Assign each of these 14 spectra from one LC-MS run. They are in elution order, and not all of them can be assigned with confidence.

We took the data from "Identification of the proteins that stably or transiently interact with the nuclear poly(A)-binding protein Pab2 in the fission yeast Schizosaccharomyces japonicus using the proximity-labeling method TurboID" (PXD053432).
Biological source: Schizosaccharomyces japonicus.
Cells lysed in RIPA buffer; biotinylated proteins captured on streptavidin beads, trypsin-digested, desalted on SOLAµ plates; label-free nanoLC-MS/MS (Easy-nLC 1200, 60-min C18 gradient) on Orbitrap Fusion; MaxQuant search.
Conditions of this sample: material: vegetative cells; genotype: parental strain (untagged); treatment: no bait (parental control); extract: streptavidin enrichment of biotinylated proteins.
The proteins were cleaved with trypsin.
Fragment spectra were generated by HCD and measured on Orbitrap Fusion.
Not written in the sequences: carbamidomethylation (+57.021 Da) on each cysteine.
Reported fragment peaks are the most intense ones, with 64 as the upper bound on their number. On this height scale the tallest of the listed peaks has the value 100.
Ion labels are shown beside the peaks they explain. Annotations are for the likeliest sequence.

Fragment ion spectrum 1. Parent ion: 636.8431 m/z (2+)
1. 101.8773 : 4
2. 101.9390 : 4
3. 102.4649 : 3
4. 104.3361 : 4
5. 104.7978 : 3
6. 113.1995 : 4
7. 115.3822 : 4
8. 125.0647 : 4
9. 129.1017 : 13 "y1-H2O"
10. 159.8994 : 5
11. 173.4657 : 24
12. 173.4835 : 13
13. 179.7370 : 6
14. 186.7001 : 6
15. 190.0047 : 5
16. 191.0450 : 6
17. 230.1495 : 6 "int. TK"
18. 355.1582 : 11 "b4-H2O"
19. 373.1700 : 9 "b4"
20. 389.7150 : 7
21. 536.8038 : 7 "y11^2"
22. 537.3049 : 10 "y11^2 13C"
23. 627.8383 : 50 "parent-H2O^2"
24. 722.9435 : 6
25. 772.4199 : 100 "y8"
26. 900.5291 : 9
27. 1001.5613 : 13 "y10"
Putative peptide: EAATKPVAEAASK (confidence 90%)
Modified residues: none | Monoisotopic mass: 1271.6721 Da | Organism: Schizosaccharomyces japonicus

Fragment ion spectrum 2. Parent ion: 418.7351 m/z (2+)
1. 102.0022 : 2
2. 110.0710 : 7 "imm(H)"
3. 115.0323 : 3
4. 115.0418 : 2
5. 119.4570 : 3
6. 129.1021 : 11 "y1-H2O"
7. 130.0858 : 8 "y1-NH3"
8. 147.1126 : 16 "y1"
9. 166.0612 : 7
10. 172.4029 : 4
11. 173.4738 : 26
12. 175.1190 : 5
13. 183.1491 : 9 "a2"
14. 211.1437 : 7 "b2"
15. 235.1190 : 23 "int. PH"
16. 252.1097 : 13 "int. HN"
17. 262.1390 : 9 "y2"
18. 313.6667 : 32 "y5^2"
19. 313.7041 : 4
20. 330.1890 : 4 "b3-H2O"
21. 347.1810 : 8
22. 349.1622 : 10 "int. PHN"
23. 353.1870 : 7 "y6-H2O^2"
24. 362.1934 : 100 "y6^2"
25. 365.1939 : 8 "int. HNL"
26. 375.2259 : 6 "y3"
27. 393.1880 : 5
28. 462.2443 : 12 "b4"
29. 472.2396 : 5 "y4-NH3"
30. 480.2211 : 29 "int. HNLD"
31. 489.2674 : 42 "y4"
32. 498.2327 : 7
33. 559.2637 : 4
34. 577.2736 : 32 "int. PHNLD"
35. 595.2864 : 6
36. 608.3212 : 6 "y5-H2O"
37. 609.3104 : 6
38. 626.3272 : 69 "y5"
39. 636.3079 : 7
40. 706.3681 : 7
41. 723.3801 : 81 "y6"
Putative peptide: IPHNLDK (confidence 99%)
Modified residues: none | Monoisotopic mass: 835.4552 Da | Organism: Schizosaccharomyces japonicus

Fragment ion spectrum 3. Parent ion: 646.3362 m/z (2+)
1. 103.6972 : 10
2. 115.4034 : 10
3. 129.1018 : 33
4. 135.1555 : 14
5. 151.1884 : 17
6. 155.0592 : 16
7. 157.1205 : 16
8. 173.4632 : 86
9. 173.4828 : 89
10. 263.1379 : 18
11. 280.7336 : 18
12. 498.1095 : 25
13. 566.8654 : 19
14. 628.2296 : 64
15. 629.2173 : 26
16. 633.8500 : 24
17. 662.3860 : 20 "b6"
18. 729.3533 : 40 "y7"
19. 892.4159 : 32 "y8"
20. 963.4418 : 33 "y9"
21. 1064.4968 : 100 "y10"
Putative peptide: KVTAYVEGPDGR (confidence 90%)
Modified residues: none | Monoisotopic mass: 1290.6568 Da

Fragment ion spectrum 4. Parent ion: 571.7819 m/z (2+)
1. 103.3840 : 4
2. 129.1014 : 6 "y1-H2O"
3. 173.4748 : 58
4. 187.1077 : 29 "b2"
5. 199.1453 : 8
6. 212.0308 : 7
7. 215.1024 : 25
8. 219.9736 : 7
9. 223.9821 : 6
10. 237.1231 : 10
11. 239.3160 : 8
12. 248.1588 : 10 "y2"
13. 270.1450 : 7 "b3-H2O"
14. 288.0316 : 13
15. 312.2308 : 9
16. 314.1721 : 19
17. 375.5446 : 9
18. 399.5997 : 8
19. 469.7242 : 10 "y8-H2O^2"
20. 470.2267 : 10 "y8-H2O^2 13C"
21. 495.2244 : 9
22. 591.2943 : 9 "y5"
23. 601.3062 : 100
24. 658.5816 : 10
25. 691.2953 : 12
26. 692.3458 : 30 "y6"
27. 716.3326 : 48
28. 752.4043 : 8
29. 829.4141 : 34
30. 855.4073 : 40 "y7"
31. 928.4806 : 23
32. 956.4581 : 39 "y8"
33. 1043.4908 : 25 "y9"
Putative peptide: VSTYTDLDTK (confidence 99%)
Modified residues: none | Monoisotopic mass: 1141.5503 Da | Organism: Schizosaccharomyces japonicus
Likely co-fragmented peptide: DVVIDPQSNR/2 at m/z 571.79, with 215.1024 -> b2, 314.1721 -> b3, 601.3062 -> y5, 716.3326 -> y6, 829.4141 -> y7, 928.4806 -> y8

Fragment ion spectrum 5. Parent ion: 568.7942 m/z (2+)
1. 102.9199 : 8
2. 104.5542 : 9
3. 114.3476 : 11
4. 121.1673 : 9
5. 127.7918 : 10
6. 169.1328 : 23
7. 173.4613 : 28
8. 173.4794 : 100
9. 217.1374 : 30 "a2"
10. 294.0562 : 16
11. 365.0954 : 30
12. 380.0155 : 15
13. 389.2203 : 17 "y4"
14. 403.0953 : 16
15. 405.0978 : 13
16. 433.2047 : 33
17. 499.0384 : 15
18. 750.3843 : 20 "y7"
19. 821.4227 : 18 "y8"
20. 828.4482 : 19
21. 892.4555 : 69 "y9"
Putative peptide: LMAATM(+15.99)LGQGK (confidence 90%)
Modified residues: oxidation on M6 | Monoisotopic mass: 1135.5730 Da | Organism: Schizosaccharomyces japonicus

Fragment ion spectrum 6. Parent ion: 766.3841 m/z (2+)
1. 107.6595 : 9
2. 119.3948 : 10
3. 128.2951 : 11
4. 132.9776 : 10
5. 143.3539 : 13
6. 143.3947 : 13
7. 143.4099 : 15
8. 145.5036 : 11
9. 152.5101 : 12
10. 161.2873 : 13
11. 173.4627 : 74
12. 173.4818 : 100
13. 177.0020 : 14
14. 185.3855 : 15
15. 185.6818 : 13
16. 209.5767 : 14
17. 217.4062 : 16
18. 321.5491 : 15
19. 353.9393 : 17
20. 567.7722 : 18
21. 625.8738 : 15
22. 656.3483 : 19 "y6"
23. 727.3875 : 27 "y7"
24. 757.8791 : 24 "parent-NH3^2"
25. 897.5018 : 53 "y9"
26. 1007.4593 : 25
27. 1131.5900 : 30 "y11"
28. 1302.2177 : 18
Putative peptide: ANNTSFGLASGVHTR (confidence 90%)
Modified residues: none | Monoisotopic mass: 1530.7539 Da | Organism: Schizosaccharomyces japonicus

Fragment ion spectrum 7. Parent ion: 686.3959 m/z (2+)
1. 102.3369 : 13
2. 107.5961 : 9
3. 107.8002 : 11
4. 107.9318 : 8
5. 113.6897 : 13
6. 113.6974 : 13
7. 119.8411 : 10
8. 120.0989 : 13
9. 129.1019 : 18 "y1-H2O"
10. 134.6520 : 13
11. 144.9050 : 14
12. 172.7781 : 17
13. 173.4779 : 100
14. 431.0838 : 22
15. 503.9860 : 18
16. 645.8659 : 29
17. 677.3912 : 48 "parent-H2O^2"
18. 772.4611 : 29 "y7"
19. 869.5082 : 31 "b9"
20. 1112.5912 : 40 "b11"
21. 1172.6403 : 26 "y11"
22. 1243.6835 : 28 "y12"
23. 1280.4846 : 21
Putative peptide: KATGEIVAVNEIK (confidence 90%)
Modified residues: none | Monoisotopic mass: 1370.7769 Da | Organism: Schizosaccharomyces japonicus

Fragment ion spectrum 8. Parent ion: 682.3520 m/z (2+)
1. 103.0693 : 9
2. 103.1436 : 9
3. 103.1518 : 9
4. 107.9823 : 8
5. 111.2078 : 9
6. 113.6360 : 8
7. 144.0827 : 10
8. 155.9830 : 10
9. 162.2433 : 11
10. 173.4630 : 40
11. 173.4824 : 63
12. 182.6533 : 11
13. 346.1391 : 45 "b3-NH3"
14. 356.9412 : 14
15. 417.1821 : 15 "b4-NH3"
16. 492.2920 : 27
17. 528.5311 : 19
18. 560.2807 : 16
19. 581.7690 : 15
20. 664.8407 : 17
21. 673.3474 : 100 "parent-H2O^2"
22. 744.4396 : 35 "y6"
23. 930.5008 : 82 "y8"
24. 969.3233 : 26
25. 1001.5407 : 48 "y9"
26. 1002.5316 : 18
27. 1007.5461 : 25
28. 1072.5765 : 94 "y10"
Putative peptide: QYAAGENQLTLR (confidence 90%)
Modified residues: none | Monoisotopic mass: 1362.6892 Da | Organism: Schizosaccharomyces japonicus

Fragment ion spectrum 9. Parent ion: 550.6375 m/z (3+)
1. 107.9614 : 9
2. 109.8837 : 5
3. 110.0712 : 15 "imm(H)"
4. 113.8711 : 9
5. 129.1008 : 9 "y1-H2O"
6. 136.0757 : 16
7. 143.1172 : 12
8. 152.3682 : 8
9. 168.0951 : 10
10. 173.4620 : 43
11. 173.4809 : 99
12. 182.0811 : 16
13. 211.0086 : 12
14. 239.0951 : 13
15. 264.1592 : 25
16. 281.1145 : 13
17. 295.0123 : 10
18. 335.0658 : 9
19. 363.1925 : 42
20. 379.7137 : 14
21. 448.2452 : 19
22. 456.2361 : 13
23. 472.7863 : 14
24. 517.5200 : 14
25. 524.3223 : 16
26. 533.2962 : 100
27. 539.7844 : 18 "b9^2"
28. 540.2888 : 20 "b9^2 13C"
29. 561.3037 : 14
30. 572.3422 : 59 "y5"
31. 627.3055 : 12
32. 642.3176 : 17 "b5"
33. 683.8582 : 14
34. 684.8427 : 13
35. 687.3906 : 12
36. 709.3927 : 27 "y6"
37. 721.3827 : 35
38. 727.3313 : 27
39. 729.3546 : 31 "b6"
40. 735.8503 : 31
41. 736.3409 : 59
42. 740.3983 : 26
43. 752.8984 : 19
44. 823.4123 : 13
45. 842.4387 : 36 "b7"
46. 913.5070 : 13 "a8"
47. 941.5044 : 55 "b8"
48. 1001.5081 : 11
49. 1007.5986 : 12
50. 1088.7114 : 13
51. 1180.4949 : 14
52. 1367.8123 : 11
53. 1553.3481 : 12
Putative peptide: REQLDSIVHPITNK (confidence 90%)
Modified residues: none | Monoisotopic mass: 1648.8897 Da | Organism: Schizosaccharomyces japonicus

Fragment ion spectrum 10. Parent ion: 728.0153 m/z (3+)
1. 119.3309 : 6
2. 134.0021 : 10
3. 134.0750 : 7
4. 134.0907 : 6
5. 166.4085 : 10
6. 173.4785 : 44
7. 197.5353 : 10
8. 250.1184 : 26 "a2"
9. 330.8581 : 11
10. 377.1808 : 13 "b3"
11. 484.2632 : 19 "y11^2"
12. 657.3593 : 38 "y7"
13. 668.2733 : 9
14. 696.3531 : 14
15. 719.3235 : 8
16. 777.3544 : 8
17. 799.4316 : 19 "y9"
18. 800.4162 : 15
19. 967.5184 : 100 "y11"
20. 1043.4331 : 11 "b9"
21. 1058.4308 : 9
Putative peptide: NYVDYSTAEATPAAAPAAAEAK (confidence 60%)

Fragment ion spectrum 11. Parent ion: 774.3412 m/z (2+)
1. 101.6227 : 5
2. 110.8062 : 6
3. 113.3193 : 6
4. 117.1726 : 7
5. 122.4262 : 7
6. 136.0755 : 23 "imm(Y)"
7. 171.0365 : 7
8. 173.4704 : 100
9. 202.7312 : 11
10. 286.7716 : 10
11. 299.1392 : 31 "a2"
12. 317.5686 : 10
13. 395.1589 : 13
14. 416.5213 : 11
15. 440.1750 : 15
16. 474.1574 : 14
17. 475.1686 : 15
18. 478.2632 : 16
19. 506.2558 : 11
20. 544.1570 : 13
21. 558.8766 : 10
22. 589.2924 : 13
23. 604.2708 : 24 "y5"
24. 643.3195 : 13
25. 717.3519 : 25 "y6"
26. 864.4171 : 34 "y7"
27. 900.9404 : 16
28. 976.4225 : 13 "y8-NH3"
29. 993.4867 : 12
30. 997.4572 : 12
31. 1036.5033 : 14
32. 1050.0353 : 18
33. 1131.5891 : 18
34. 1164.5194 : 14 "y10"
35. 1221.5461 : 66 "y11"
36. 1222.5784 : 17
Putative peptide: YYGGNEFIDQGER (confidence 90%)
Modified residues: none | Monoisotopic mass: 1546.6688 Da | Organism: Schizosaccharomyces japonicus

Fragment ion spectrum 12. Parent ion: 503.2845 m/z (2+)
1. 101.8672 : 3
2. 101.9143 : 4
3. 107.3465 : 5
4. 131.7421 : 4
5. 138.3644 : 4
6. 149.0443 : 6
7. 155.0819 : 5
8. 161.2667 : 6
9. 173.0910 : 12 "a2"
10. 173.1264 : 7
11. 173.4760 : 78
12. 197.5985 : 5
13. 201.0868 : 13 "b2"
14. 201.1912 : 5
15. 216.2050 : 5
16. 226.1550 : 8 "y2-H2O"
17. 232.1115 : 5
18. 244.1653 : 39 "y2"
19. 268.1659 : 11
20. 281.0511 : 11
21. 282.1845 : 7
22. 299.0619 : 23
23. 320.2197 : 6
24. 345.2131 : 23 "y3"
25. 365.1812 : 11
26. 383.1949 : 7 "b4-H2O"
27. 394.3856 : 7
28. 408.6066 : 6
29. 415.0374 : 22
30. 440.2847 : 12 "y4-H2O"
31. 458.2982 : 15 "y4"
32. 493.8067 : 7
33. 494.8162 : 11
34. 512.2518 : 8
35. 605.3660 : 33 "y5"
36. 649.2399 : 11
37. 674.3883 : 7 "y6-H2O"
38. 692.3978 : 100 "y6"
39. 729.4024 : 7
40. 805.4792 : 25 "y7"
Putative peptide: EAISFLTPK (confidence 99%)
Modified residues: none | Monoisotopic mass: 1004.5542 Da | Organism: Schizosaccharomyces japonicus

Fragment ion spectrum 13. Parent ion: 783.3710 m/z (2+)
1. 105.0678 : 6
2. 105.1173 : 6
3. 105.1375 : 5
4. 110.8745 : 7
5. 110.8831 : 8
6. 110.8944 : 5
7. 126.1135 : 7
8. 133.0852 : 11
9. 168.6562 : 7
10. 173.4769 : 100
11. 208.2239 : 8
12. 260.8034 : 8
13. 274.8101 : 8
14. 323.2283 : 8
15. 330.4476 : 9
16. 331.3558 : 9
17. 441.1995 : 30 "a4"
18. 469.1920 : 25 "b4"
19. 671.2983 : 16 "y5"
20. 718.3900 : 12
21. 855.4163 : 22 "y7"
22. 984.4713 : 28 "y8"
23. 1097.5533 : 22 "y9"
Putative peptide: (-17.03)-QEDILEALEEHEK (confidence 90%)
Modified residues: cyclisation to pyroglutamate on the N-terminus | Monoisotopic mass: 1564.7257 Da | Organism: Schizosaccharomyces japonicus

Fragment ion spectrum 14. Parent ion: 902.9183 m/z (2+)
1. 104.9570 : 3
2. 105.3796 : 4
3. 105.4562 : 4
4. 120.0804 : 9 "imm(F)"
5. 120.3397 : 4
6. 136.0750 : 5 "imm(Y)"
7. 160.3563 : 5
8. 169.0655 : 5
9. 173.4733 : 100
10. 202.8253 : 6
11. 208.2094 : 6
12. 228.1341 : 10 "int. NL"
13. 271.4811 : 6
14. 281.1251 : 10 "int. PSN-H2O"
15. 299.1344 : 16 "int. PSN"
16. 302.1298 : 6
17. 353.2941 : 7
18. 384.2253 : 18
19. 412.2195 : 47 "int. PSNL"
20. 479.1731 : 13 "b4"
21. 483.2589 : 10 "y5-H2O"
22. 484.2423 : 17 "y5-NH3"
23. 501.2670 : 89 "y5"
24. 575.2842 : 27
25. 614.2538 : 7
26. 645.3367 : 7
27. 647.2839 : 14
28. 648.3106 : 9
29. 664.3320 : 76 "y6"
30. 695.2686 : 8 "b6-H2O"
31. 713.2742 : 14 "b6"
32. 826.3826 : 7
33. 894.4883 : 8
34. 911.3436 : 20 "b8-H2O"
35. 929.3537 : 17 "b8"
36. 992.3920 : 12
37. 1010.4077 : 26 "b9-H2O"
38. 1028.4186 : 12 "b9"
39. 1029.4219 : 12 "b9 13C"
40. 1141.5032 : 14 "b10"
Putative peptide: DTFDYADTVIYPSNLA (confidence 90%)
Modified residues: none | Monoisotopic mass: 1803.8203 Da | Organism: Schizosaccharomyces japonicus